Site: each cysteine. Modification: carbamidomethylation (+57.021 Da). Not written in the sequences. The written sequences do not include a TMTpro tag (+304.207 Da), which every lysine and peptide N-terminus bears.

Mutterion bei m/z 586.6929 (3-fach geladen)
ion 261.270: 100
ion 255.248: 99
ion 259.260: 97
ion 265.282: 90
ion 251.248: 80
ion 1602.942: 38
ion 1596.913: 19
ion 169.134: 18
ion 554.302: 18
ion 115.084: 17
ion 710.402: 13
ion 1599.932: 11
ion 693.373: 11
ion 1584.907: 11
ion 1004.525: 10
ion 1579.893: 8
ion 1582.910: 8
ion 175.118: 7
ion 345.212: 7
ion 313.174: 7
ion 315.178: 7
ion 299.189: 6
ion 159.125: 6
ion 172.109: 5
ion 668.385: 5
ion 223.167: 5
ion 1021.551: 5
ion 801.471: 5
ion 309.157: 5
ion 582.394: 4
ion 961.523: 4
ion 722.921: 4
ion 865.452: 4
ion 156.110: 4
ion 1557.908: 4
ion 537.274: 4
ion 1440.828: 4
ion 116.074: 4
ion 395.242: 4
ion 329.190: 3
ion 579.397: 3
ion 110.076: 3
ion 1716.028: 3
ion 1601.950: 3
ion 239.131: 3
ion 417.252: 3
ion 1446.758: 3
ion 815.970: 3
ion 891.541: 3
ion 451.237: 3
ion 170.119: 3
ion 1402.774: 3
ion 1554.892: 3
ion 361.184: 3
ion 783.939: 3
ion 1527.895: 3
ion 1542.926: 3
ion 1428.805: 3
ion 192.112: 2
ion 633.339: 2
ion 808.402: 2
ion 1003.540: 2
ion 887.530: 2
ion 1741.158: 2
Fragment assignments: {"y1": 175.118, "y3": 329.190, "y5": 554.302, "y6": 710.402, "y9": 1021.551, "y5-NH3": 537.274, "y6-NH3": 693.373, "y7-NH3": 808.402, "y9-H2O": 1003.540, "y9-NH3": 1004.525}
Candidate: KPVDRPQPGR - fairly confident
Modified residues: only the fixed ones
Monoisotopic mass: 1757.0557 Da
Precursor error: +0.6 ppm
Intensity explained: 9%
Cleavages seen: 5 of 9
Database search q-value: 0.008
Precursor neutral mass: 1757.057 Da

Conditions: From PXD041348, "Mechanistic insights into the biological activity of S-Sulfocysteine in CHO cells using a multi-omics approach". Origin (species): Cricetulus griseus. The sample: run type: fraction series; strain: CHO-K1 GS; material: cells; extract: tryptic peptides, high pH reversed-phase fraction; fraction: fraction 4. For digestion, trypsin was used. Measurements were performed with timsTOF Pro as the instrument.